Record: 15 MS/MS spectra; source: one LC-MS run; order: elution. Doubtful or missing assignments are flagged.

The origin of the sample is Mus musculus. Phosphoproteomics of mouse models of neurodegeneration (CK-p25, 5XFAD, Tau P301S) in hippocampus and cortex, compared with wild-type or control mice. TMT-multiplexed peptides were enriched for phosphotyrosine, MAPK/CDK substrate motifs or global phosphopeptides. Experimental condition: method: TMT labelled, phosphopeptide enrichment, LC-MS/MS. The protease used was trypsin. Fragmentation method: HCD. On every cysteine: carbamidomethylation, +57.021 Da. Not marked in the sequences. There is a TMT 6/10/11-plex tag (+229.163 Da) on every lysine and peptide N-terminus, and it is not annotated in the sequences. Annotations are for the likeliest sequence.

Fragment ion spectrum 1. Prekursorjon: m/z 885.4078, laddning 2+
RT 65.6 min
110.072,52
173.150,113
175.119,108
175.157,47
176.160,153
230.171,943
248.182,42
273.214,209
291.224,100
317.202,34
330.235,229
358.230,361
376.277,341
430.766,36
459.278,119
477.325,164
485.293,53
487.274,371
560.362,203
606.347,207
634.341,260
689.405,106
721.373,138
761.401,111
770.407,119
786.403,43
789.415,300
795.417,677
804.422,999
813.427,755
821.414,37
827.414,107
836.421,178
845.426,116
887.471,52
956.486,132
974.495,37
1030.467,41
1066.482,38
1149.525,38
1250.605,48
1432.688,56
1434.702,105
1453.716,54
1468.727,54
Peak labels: [(376.277, "y1 +K"), (358.230, "b1 +Q"), (487.274, "b2 +E"), (634.341, "b3 +F"), (721.373, "b4 +S"), (1066.482, "b7 +SEE"), (1149.525, "b8-64"), (330.235, "a1"), (459.278, "a2"), (606.347, "a3"), (836.421, "precursor-98^2+"), (230.171, "intact tag")]
Suggested sequence: QEFSSEEM[Oxidation]T[Phospho]K
ID confidence: 50%
Not ruled out: QEFSS[Phospho]EEM[Oxidation]TK (prob. 50%)
These differ only in where the modification sits.

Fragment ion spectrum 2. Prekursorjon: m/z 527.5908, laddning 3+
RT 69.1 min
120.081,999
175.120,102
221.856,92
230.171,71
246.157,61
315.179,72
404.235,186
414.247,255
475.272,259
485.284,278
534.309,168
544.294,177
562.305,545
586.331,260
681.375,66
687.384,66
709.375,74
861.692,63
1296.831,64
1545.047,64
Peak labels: [(175.120, "y1 +R"), (246.157, "y2 +A"), (404.235, "b2 +SS"), (475.272, "b3 +A"), (562.305, "b4 +S"), (709.375, "b5 +F"), (315.179, "y3-98"), (414.247, "y4-98"), (485.284, "y5-98"), (586.331, "y6-98"), (687.384, "y7-98"), (544.294, "b4-18"), (534.309, "a4"), (681.375, "a5"), (120.081, "immonium F"), (230.171, "intact tag")]
Suggested sequence: SSASFSTTAVS[Phospho]AR
ID confidence: 99%
Molecular formula: C60[13C]4H107N17[15N]O26P; Cleavages seen: 6 of 12; Taxon: Mus musculus

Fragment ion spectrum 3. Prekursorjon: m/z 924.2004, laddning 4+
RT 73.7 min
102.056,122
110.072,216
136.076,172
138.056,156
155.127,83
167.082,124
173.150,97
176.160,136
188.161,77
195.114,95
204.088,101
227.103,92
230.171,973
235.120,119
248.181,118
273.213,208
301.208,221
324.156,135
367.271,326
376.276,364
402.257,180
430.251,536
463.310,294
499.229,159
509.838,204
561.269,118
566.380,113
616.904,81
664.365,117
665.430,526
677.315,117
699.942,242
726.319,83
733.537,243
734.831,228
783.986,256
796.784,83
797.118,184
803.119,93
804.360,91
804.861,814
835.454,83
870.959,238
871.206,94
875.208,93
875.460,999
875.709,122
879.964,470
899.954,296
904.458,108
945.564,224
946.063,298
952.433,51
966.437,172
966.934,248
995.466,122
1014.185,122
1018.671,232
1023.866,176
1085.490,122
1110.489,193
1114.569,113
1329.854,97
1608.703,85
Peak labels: [(376.276, "y1 +K"), (733.537, "y2 +K"), (367.271, "y2^2+"), (1018.671, "y5 +GLD"), (509.838, "y5^2+"), (566.380, "y6^2+ +I"), (616.904, "y7^2+ +T"), (1329.854, "y8 +P"), (665.430, "y8^2+"), (301.208, "b1 +A"), (430.251, "b2 +E"), (664.365, "b4 +PH"), (995.466, "b7 +SED"), (1110.489, "b8 +D"), (677.315, "b10^2+ +SR"), (734.831, "b11^2+ +D"), (699.942, "y9-98^2+"), (783.986, "y11-98^2+"), (945.564, "y14-98^2+"), (726.319, "b11-17^2+"), (1608.703, "b13-98"), (804.861, "b13-98^2+"), (966.437, "b16-98^2+"), (273.213, "a1"), (402.257, "a2"), (195.114, "int(PP)"), (227.103, "int(EP)"), (235.120, "int(PH)"), (324.156, "int(PPE)"), (102.056, "immonium E"), (110.072, "immonium H"), (230.171, "intact tag"), (946.063, "y14-98^2+ M+1"), (966.934, "b16-98^2+ M+1")]
Suggested sequence: AEPHSEDDSRDAS[Phospho]PPEPAS[Phospho]PTIGLDKK
ID confidence: 99%
Molecular formula: C143[13C]12H250N37[15N]3O59P2; Cleavages seen: 13 of 26; Taxon: Mus musculus

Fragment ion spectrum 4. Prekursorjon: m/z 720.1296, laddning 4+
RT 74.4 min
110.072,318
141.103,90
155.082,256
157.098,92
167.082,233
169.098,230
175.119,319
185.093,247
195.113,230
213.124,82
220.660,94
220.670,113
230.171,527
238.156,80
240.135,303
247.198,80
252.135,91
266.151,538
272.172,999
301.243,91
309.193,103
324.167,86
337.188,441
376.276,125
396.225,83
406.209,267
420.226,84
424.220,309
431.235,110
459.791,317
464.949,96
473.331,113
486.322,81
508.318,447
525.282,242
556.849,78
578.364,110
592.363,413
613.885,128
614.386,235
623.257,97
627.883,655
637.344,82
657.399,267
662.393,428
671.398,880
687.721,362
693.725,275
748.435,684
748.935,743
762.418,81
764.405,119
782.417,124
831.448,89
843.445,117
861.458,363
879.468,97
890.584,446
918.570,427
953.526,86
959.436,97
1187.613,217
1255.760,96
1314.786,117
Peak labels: [(175.119, "y1 +R"), (272.172, "y2 +P"), (623.257, "y5 +PSS[Phospho]"), (959.436, "y9"), (918.570, "b7"), (459.791, "b7^2+"), (508.318, "b8^2+ +P"), (556.849, "b9^2+ +P"), (592.363, "b10^2+ +A"), (627.883, "b11^2+ +A"), (671.398, "b12^2+ +S"), (748.435, "b14^2+ +PG"), (525.282, "y5-98"), (764.405, "y8-98"), (861.458, "y9-98"), (431.235, "y9-98^2+"), (1187.613, "y13-98"), (662.393, "b12-18^2+"), (890.584, "a7"), (141.103, "int(AP-28)"), (155.082, "int(PG)"), (157.098, "int(SP-28)"), (167.082, "int(SP-18)"), (169.098, "int(AP)"), (185.093, "int(SP)"), (195.113, "int(PP)"), (240.135, "int(PAA)"), (252.135, "int(PPG)"), (266.151, "int(APP)"), (337.188, "int(PPAA)"), (420.226, "int(PGPPA)"), (424.220, "int(PPAAS)"), (230.171, "intact tag"), (748.935, "b14^2+ M+1")]
Suggested sequence: RAPPGPLPPAASPGPPAASPPAAPSS[Phospho]PR
ID confidence: 75%
Not ruled out: RAPPGPLPPAASPGPPAASPPAAPS[Phospho]SPR (prob. 15%)
These differ only in where the modification sits.
Taxon: Mus musculus

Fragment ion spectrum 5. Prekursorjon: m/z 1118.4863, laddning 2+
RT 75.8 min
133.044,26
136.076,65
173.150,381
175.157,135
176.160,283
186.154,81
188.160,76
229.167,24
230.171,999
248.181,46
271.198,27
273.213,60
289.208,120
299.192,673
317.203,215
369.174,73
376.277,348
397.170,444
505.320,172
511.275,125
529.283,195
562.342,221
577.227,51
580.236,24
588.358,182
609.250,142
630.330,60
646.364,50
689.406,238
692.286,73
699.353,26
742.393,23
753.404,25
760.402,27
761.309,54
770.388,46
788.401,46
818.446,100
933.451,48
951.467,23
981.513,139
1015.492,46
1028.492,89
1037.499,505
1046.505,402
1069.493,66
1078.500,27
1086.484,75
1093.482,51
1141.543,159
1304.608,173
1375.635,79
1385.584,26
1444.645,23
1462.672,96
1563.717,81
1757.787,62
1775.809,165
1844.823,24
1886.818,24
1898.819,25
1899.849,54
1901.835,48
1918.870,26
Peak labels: [(376.277, "y1 +K"), (505.320, "y2 +E"), (753.404, "y4 +TM[Oxidation]"), (397.170, "b1 +S[Phospho]"), (609.250, "b3 +PD"), (588.358, "y3-64"), (689.406, "y4-64"), (818.446, "y5-64"), (981.513, "y6-64"), (1028.492, "y6-17"), (1141.543, "y7-64"), (1304.608, "y8-64"), (1462.672, "y10-64"), (1563.717, "y11-64"), (1775.809, "y13-64"), (511.275, "b3-98"), (692.286, "b4-18"), (699.353, "b5-98"), (770.388, "b6-98"), (933.451, "b7-98"), (1093.482, "b8-98"), (1385.584, "b10-98"), (369.174, "a1"), (1069.493, "precursor-98^2+"), (1086.484, "precursor-64^2+"), (133.044, "immonium C(cam)"), (136.076, "immonium Y"), (230.171, "intact tag")]
Suggested sequence: S[Phospho]PDTSAYCYETM[Oxidation]EK
ID confidence: 95%
Molecular formula: C86[13C]8H145N18[15N]2O36PS2; Cleavages seen: 5 of 13; Taxon: Mus musculus

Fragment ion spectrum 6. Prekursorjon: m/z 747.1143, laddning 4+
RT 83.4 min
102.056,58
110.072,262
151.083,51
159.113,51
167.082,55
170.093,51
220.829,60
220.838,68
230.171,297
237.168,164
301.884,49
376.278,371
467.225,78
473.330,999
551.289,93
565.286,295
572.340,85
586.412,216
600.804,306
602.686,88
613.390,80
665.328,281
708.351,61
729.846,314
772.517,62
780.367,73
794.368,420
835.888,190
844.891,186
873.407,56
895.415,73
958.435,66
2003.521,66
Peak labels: [(376.278, "y1 +K"), (473.330, "y2 +P"), (237.168, "y2^2+"), (586.412, "y3 +L"), (772.517, "y5 +SV"), (572.340, "b3 +RAD"), (467.225, "b6^2+ +NCS"), (565.286, "b8^2+ +PV"), (600.804, "b9^2+ +A"), (665.328, "b10^2+ +E"), (729.846, "b11^2+ +E"), (794.368, "b12^2+ +E"), (844.891, "b13^2+ +T"), (895.415, "b14^2+ +T"), (835.888, "b13-18^2+"), (958.435, "b16-98^2+"), (102.056, "immonium E"), (230.171, "intact tag")]
Suggested sequence: RADNCSPVAEEETTGS[Phospho]AESVLPK
ID confidence: 85%
Not ruled out: RADNCSPVAEEET[Phospho]TGSAESVLPK (prob. 5%)
These differ only in where the modification sits.
Molecular formula: C115[13C]8H204N31[15N]2O48PS; Cleavages seen: 13 of 22; Taxon: Mus musculus

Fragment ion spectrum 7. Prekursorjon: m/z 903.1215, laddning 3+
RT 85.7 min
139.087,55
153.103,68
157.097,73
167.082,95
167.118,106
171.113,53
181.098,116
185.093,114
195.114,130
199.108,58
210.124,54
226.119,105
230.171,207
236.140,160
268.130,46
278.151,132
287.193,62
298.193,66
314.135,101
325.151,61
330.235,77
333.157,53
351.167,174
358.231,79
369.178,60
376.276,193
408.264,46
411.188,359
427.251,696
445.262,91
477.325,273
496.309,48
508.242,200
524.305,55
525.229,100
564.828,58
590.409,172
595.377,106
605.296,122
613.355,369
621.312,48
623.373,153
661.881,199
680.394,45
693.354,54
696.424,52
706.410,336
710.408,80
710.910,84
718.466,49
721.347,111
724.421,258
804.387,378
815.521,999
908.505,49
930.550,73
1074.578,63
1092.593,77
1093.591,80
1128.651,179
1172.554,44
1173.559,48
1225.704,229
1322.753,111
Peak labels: [(376.276, "y1 +K"), (477.325, "y2 +T"), (590.409, "y3 +L"), (718.466, "y4 +Q"), (815.521, "y5 +P"), (408.264, "y5^2+"), (930.550, "y6 +D"), (1128.651, "y8 +PT"), (564.828, "y8^2+"), (1225.704, "y9 +P"), (613.355, "y9^2+"), (1322.753, "y10 +P"), (661.881, "y10^2+"), (710.408, "y11^2+ +P"), (287.193, "b1 +G"), (358.231, "b2 +A"), (525.229, "b3 +S[Phospho]"), (721.347, "b5 +PV"), (427.251, "b3-98"), (524.305, "b4-98"), (623.373, "b5-98"), (724.421, "b6-98"), (804.387, "b6-18"), (908.505, "b8-98"), (330.235, "a2"), (693.354, "a5"), (157.097, "int(PS-28)"), (167.082, "int(PS-18)"), (167.118, "int(PP-28)"), (171.113, "int(TP-28)"), (181.098, "int(TP-18)"), (185.093, "int(PS)"), (195.114, "int(PP)"), (199.108, "int(TP)"), (226.119, "int(PQ)"), (314.135, "int(PTD)"), (411.188, "int(PPTD)"), (508.242, "int(PPPTD)"), (605.296, "int(PPPPTD)"), (230.171, "intact tag"), (710.910, "y11^2+ M+1")]
Suggested sequence: GAS[Phospho]PVTPSTT[Phospho]PPPPTDPQLTK
ID confidence: 80%
Not ruled out: GAS[Phospho]PVTPST[Phospho]TPPPPTDPQLTK (prob. 15%)
These differ only in where the modification sits.
Taxon: Mus musculus

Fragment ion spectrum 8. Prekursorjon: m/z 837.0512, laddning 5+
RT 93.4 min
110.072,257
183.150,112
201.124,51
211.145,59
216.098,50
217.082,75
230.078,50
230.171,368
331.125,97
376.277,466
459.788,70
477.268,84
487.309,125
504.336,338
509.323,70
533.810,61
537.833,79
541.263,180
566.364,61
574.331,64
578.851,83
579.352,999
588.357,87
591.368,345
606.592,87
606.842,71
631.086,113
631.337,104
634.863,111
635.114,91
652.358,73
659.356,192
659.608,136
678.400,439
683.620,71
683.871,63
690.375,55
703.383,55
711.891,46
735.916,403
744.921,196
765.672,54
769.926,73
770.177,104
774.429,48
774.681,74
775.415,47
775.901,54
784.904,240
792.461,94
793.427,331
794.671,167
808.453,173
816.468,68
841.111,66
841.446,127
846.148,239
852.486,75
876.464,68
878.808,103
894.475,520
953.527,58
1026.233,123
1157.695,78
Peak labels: [(376.277, "y1 +K"), (504.336, "y2 +Q"), (591.368, "y3 +S"), (678.400, "y4 +S"), (793.427, "y5 +D"), (894.475, "y6 +T"), (459.788, "b4^2+"), (509.323, "b5^2+ +V"), (537.833, "b6^2+ +G"), (784.904, "b10^2+"), (841.446, "b11^2+ +I"), (841.111, "b16^3+"), (878.808, "b17^3+ +L"), (487.309, "y2-17"), (775.415, "y5-18"), (876.464, "y6-18"), (1157.695, "b7-98"), (579.352, "b7-98^2+"), (735.916, "b10-98^2+"), (775.901, "b10-18^2+"), (792.461, "b11-98^2+"), (183.150, "int(LP-28)"), (211.145, "int(LP)"), (216.098, "int(TN)"), (217.082, "int(TD)"), (230.078, "int(ND)"), (331.125, "int(TND)"), (541.263, "int(PITND)"), (703.383, "int(SEKE)"), (110.072, "immonium H"), (230.171, "intact tag")]
Suggested sequence: ETTKVGT[Phospho]PTDIHSEKELPITNDITDSSQK
ID confidence: 90%
Not ruled out: ETTKVGTPT[Phospho]DIHSEKELPITNDITDSSQK (prob. 10%)
These differ only in where the modification sits.
Molecular formula: C166[13C]16H303N40[15N]4O64P; Cleavages seen: 13 of 28; Taxon: Mus musculus

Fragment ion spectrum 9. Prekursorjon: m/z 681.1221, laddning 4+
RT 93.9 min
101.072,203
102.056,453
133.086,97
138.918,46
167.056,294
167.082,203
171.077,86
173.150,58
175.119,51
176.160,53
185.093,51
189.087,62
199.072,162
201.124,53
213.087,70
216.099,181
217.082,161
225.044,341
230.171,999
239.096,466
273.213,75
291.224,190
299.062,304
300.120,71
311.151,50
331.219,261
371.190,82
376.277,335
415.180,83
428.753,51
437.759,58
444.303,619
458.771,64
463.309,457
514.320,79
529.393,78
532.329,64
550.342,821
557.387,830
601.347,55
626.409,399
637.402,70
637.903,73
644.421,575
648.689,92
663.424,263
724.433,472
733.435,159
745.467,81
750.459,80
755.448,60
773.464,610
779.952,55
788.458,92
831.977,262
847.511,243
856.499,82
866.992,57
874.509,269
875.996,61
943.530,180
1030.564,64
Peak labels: [(376.277, "y1 +K"), (463.309, "y2 +S"), (550.342, "y3 +S"), (663.424, "y4 +L"), (750.459, "y5 +S"), (847.511, "y6 +P"), (331.219, "b1 +T"), (444.303, "b2 +L"), (557.387, "b3 +L"), (644.421, "b4 +S"), (773.464, "b5 +E"), (874.509, "b6 +T"), (532.329, "y3-18"), (733.435, "y5-17"), (458.771, "y7-98^2+"), (637.402, "y8-98^2+"), (724.433, "y10-98^2+"), (788.458, "y11-98^2+"), (831.977, "y12-98^2+"), (626.409, "b4-18"), (755.448, "b5-18"), (856.499, "b6-18"), (943.530, "b7-18"), (1030.564, "b8-18"), (529.393, "a3"), (745.467, "a5"), (167.082, "int(PS-18)"), (171.077, "int(TS-18)"), (185.093, "int(PS)"), (189.087, "int(TS)"), (199.072, "int(SE-18)"), (201.124, "int(LS)"), (216.099, "int(SQ)"), (217.082, "int(SE)"), (101.072, "immonium Q"), (102.056, "immonium E"), (230.171, "intact tag"), (637.903, "y8-98^2+ M+1")]
Suggested sequence: TLLSETSSQSSKS[Phospho]PSLSSK
ID confidence: 90%
Molecular formula: C104[13C]12H201N25[15N]3O43P; Cleavages seen: 12 of 18; Taxon: Mus musculus

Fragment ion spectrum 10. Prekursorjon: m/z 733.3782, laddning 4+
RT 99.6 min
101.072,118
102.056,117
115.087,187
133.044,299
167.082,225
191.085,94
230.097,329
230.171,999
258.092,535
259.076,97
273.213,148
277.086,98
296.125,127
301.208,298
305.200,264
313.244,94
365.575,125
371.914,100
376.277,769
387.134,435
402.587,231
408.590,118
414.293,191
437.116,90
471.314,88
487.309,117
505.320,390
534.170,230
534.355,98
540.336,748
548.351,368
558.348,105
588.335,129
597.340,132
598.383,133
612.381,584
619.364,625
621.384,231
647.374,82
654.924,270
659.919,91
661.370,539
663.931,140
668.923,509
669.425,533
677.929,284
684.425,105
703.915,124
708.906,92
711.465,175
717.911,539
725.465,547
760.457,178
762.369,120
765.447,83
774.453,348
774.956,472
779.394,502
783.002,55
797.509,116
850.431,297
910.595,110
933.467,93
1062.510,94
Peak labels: [(376.277, "y1 +K"), (505.320, "y2 +E"), (619.364, "y3 +N"), (779.394, "y4 +C"), (850.431, "y5 +A"), (301.208, "b1 +A"), (414.293, "b2 +L"), (471.314, "b3 +G"), (597.340, "b7^2+"), (661.370, "b8^2+ +Q"), (717.911, "b9^2+ +L"), (774.453, "b10^2+ +L"), (487.309, "y2-18"), (762.369, "y4-17"), (933.467, "y6-64"), (1062.510, "y7-64"), (540.336, "b4-98"), (548.351, "b7-98^2+"), (588.335, "b7-18^2+"), (612.381, "b8-98^2+"), (668.923, "b9-98^2+"), (708.906, "b9-18^2+"), (725.465, "b10-98^2+"), (765.447, "b10-18^2+"), (273.213, "a1"), (230.097, "int(PC-28)"), (258.092, "int(PC)"), (259.076, "int(EM[Oxidation]-18)"), (277.086, "int(EM[Oxidation])"), (387.134, "int(PCE)"), (437.116, "int(CEM[Oxidation])"), (534.170, "int(PCEM[Oxidation])"), (684.425, "int(PTKQ)"), (797.509, "int(PTKQL)"), (910.595, "int(PTKQLL)"), (101.072, "immonium Q"), (102.056, "immonium E"), (133.044, "immonium C(cam)"), (230.171, "intact tag"), (669.425, "b9-98^2+ M+1"), (774.956, "b10^2+ M+1")]
Suggested sequence: ALGS[Phospho]PTKQLLPCEM[Oxidation]ACNEK
ID confidence: 80%
Not ruled out: ALGSPT[Phospho]KQLLPCEM[Oxidation]ACNEK (prob. 20%)
These differ only in where the modification sits.
Taxon: Mus musculus

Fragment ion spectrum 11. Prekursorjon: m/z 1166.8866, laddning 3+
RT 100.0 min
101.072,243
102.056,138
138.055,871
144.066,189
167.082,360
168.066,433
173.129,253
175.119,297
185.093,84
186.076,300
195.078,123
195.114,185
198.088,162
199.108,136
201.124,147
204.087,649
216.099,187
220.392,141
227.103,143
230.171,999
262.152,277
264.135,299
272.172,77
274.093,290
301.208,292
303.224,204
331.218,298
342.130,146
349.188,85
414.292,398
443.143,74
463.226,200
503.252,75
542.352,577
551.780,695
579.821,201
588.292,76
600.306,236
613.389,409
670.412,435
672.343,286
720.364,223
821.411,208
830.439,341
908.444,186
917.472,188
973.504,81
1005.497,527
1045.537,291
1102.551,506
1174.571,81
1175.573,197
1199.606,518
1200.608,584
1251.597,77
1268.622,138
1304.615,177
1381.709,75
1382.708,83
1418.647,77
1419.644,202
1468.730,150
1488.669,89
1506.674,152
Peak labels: [(175.119, "y1 +R"), (262.152, "y2 +S"), (463.226, "y4 +SN"), (720.364, "y7 +GSL"), (821.411, "y8 +T"), (908.444, "y9 +S"), (1005.497, "y10 +P"), (503.252, "y10^2+"), (1102.551, "y11 +P"), (551.780, "y11^2+"), (1199.606, "y12 +P"), (600.306, "y12^2+"), (301.208, "b1 +A"), (414.292, "b2 +I"), (542.352, "b3 +Q"), (613.389, "b4 +A"), (670.412, "b5 +G"), (830.439, "b6 +C"), (917.472, "b7 +S"), (1045.537, "b8 +Q"), (1174.571, "b9 +E"), (1418.647, "b11 +ED"), (1268.622, "y13-98"), (1381.709, "y14-98"), (1468.730, "y15-98"), (167.082, "int(PS-18)"), (173.129, "int(SL-28)"), (185.093, "int(PS)"), (195.114, "int(PP)"), (198.088, "int(SQ-18)"), (201.124, "int(SL)"), (216.099, "int(SQ)"), (101.072, "immonium Q"), (102.056, "immonium E"), (230.171, "intact tag"), (1200.608, "y12 M+1"), (1382.708, "y14-98 M+1")]
Suggested sequence: AIQAGCSQEEDSVSLQSLS[Phospho]PPPSTGSLSNSR
ID confidence: 98%
Molecular formula: C137[13C]4H234N40[15N]O58PS; Cleavages seen: 19 of 30; Taxon: Mus musculus

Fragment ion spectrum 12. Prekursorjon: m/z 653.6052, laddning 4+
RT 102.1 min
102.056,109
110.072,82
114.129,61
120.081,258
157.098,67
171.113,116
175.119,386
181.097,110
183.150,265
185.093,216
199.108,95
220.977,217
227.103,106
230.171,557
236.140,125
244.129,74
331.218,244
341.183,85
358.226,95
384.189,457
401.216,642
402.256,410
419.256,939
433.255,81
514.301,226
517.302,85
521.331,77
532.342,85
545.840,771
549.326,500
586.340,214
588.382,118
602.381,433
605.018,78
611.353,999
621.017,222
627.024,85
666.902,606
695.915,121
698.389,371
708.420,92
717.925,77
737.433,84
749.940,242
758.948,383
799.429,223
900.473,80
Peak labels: [(175.119, "y1 +R"), (401.216, "y3 +PE"), (514.301, "y4 +L"), (611.353, "y5 +P"), (698.389, "y6 +S"), (799.429, "y7 +T"), (331.218, "b1 +T"), (402.256, "b2 +A"), (549.326, "b3 +F"), (545.840, "b6^2+ +PSK"), (602.381, "b7^2+ +L"), (666.902, "b8^2+ +E"), (384.189, "y3-17"), (341.183, "y6-17^2+"), (708.420, "b9-18^2+"), (758.948, "b10-98^2+"), (521.331, "a3"), (157.098, "int(PS-28)"), (171.113, "int(PT-28)"), (181.097, "int(PT-18)"), (185.093, "int(PS)"), (199.108, "int(PT)"), (227.103, "int(PE)"), (102.056, "immonium E"), (120.081, "immonium F"), (230.171, "intact tag")]
Suggested sequence: TAFPSKLETT[Phospho]PTTSPLPER
ID confidence: 55%
Not ruled out: TAFPSKLET[Phospho]TPTTSPLPER (prob. 45%)
These differ only in where the modification sits.
Taxon: Mus musculus

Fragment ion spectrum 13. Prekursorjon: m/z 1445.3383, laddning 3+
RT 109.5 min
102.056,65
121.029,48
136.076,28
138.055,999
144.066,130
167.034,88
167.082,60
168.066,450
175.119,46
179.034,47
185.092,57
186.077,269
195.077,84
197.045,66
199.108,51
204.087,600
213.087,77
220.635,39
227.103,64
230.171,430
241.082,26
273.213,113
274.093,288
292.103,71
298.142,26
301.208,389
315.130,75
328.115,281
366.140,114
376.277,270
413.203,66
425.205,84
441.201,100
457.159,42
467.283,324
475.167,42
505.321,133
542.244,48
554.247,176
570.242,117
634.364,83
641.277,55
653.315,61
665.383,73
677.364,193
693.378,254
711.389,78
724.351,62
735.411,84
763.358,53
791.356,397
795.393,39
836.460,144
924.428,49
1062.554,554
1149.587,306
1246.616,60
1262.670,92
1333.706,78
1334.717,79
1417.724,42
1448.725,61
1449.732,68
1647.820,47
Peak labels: [(376.277, "y1 +K"), (505.321, "y2 +E"), (634.364, "y3 +E"), (735.411, "y4 +T"), (836.460, "y5 +T"), (1062.554, "y7 +PE"), (1149.587, "y8 +S"), (1262.670, "y9 +L"), (1333.706, "y10 +A"), (1448.725, "y11 +D"), (1647.820, "y13 +AQ"), (301.208, "b1 +A"), (791.356, "b5"), (467.283, "b3-98"), (693.378, "b5-98"), (1246.616, "b10-98"), (273.213, "a1"), (763.358, "a5"), (315.130, "int(AQD)"), (328.115, "int(PDD)"), (425.205, "int(EPPT)"), (441.201, "int(PDDL)"), (554.247, "int(PPTEE)"), (570.242, "int(PDDLE)"), (641.277, "int(PDDLEA)"), (653.315, "int(PPTEEV)"), (102.056, "immonium E"), (230.171, "intact tag"), (1334.717, "y10 M+1"), (1449.732, "y11 M+1")]
Suggested sequence: APS[Phospho]PEPPTEEVAAETNSTPDDLEAQDALSPETTEEK
ID confidence: 90%
Molecular formula: C174[13C]8H288N41[15N]2O76P; Cleavages seen: 13 of 35; Taxon: Mus musculus

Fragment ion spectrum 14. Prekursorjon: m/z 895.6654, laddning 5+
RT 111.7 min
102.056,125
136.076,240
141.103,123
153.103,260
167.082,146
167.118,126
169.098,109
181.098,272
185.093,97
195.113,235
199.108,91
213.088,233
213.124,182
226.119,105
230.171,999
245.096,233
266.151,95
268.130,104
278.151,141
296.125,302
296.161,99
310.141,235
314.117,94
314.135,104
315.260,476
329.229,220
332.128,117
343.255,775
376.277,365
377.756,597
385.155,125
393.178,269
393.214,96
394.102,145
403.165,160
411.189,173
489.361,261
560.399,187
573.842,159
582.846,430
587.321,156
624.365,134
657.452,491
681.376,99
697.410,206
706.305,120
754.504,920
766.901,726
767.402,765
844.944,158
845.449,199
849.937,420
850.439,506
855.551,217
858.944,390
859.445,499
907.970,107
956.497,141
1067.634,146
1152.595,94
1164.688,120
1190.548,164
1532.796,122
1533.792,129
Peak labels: [(376.277, "y1 +K"), (489.361, "y2 +L"), (560.399, "y3 +A"), (657.452, "y4 +P"), (329.229, "y4^2+"), (754.504, "y5 +P"), (377.756, "y5^2+"), (855.551, "y6 +T"), (1067.634, "y8 +PD"), (1164.688, "y9 +P"), (582.846, "y9^2+"), (343.255, "b1 +I"), (697.410, "b4 +PQE"), (1532.796, "b12"), (766.901, "b12^2+"), (858.944, "b14^2+ +PS"), (573.842, "y9-18^2+"), (624.365, "y10-98^2+"), (849.937, "b14-18^2+"), (315.260, "a1"), (141.103, "int(PA-28)"), (167.082, "int(PS-18)"), (167.118, "int(PP-28)"), (169.098, "int(PA)"), (181.098, "int(PT-18)"), (185.093, "int(PS)"), (195.113, "int(PP)"), (199.108, "int(PT)"), (213.088, "int(DP)"), (226.119, "int(PQ)"), (245.096, "int(PM[Oxidation])"), (266.151, "int(PPA)"), (278.151, "int(PPT-18)"), (296.125, "int(SPE-18)"), (296.161, "int(PPT)"), (310.141, "int(PPD)"), (314.117, "int(PM[Oxidation]S-18)"), (314.135, "int(SPE)"), (332.128, "int(PM[Oxidation]S)"), (393.214, "int(PPPT)"), (394.102, "int(PDT[Phospho])"), (403.165, "int(PM[Oxidation]SA)"), (411.189, "int(PSPE)"), (587.321, "int(PPPPPT)"), (102.056, "immonium E"), (230.171, "intact tag"), (767.402, "b12^2+ M+1"), (850.439, "b14-18^2+ M+1"), (859.445, "b14^2+ M+1"), (1533.792, "b12 M+1")]
Suggested sequence: IPQEPRPSPEGDPSPPPPPTPM[Oxidation]SALVPDT[Phospho]PPDTPPALK
ID confidence: 55%
Not ruled out: IPQEPRPSPEGDPS[Phospho]PPPPPTPM[Oxidation]SALVPDTPPDTPPALK (prob. 15%); IPQEPRPSPEGDPSPPPPPT[Phospho]PM[Oxidation]SALVPDTPPDTPPALK (prob. 15%); IPQEPRPSPEGDPSPPPPPTPM[Oxidation]S[Phospho]ALVPDTPPDTPPALK (prob. 5%)
These differ only in where the modification sits.
Taxon: Mus musculus

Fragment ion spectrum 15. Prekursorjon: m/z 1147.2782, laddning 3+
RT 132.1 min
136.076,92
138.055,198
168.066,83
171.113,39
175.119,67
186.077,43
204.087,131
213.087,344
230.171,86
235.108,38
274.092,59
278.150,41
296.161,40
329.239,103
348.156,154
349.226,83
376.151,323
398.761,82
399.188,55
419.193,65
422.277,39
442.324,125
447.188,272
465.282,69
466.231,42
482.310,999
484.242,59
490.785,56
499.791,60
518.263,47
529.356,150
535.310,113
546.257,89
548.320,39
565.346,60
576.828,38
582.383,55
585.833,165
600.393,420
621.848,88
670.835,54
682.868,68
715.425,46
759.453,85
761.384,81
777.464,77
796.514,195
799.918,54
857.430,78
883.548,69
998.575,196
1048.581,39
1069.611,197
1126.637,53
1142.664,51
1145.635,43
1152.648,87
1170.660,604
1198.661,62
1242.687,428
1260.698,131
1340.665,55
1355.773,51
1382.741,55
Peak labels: [(175.119, "y1 +R"), (482.310, "y4 +PPL"), (857.430, "y7 +PPT[Phospho]"), (1340.665, "y12"), (670.835, "y12^2+"), (329.239, "b1 +V"), (442.324, "b2 +I"), (529.356, "b3 +S"), (600.393, "b4 +A"), (796.514, "b6 +PV"), (883.548, "b7 +S"), (998.575, "b8 +D"), (1069.611, "b9 +A"), (1170.660, "b10 +T"), (1382.741, "b12 +PD"), (465.282, "y4-17"), (565.346, "y5-98"), (759.453, "y7-98"), (1048.581, "y10-98"), (1145.635, "y11-98"), (1242.687, "y12-98"), (621.848, "y12-98^2+"), (1355.773, "y13-98"), (582.383, "b4-18"), (1152.648, "b10-18"), (1142.664, "a10"), (171.113, "int(AV)"), (213.087, "int(PD)"), (235.108, "int(YA)"), (278.150, "int(PPT-18)"), (296.161, "int(PPT)"), (376.151, "int(PDY)"), (399.188, "int(PVSD)"), (447.188, "int(PDYA)"), (484.242, "int(PPTST)"), (546.257, "int(PDYAV)"), (136.076, "immonium Y"), (230.171, "intact tag")]
Suggested sequence: VISAPVSDATPDYAVVTALPPTSTPPT[Phospho]PPLR
ID confidence: 90%
Not ruled out: VISAPVSDATPDYAVVTALPPTST[Phospho]PPTPPLR (prob. 5%)
These differ only in where the modification sits.
Molecular formula: C150[13C]4H249N35[15N]O50P; Cleavages seen: 14 of 30; Taxon: Mus musculus